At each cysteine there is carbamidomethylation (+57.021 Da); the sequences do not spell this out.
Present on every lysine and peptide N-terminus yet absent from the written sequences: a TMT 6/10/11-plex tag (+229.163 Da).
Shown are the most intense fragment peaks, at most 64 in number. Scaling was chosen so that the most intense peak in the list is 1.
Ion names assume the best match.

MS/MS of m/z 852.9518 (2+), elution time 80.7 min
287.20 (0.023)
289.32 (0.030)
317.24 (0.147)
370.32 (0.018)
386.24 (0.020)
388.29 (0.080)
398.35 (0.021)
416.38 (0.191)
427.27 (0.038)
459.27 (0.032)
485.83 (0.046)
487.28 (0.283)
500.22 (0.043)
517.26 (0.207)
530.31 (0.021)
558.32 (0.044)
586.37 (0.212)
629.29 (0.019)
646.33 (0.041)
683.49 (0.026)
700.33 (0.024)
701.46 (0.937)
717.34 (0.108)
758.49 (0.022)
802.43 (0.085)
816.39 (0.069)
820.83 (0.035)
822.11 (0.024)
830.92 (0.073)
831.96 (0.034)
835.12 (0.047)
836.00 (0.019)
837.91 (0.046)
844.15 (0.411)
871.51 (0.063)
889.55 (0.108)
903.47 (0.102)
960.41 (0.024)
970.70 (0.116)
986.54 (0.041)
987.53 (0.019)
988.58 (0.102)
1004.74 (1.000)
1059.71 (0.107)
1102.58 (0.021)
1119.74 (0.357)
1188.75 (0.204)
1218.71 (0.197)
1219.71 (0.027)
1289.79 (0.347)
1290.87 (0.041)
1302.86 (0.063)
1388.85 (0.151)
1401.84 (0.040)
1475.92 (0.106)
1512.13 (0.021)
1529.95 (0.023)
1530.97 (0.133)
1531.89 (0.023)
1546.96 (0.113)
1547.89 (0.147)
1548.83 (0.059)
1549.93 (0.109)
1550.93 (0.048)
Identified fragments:
* 517.26 = y4
* 646.33 = y5 +E
* 717.34 = y6 +A
* 816.39 = y7 +V
* 903.47 = y8 +S
* 1004.74 = y9 +T
* 1119.74 = y10 +D
* 1218.71 = y11 +V
* 1289.79 = y12 +A
* 1388.85 = y13 +V
* 317.24 = b1 +S
* 416.38 = b2 +V
* 487.28 = b3 +A
* 586.37 = b4 +V
* 701.46 = b5 +D
* 802.43 = b6 +T
* 889.55 = b7 +S
* 988.58 = b8 +V
* 1059.71 = b9 +A
* 1188.75 = b10 +E
* 1302.86 = b11 +N
* 1401.84 = b12 +V
* 1530.97 = b13 +E
* 287.20 = y2-NH3
* 386.24 = y3-NH3
* 500.22 = y4-NH3
* 629.29 = y5-NH3
* 700.33 = y6-NH3
* 986.54 = y9-H2O
* 1102.58 = y10-NH3
* 398.35 = b2-H2O
* 683.49 = b5-H2O
* 871.51 = b7-H2O
* 970.70 = b8-H2O
* 289.32 = a1
* 388.29 = a2
* 459.27 = a3
* 558.32 = a4
* 844.15 = parent-H2O^2+
* 1219.71 = y11 M+1
* 1290.87 = y12 M+1
* 1531.89 = b13 M+1
Suggested sequence: SVAVDTSVAENVER
P(correct): 0.99
Mods: only the fixed ones
Elemental formula: C68[13C]4H122N19[15N]O27
Intensity explained: 85%
Backbone bonds with an ion: 13 of 13
Protein match: Methionine gamma-lyase (PAPYR_5066, A0ABQ8UQM8)
Observed mass: 1703.889 Da
Order not fixed by the main ion series: none

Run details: Source species: Paratrimastix pyriformis. Sample details: material: cells; tmt channels: differential centrifugation subcellular fractions (LOPIT). Proteins were proteolysed with trypsin. The instrument was Orbitrap Fusion, and the fragmentation method was CID. Low-resolution MS/MS; allow 0.5 m/z on fragment masses.